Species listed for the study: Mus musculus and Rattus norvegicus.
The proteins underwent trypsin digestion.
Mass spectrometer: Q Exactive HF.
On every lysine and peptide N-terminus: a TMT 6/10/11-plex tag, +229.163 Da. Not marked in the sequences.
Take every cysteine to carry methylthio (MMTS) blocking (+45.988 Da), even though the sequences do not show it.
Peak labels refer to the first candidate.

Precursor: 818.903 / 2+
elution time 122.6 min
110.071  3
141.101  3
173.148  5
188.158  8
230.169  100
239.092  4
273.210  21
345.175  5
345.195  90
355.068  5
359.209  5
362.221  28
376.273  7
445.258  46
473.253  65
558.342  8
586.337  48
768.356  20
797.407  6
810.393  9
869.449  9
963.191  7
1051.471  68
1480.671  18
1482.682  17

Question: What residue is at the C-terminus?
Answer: K, lysine.

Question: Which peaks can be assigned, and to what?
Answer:
y1 +K 376.273
y4 +ECN 768.356
y7 +PAD 1051.471
b1 +D 345.195
b2 +Q 473.253
b3 +L 586.337
b6 +PAD 869.449
a2 445.258
a3 558.342
precursor-NH3++ 810.393
cleaved tag 230.169

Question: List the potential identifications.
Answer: DQLPADECNK [99%]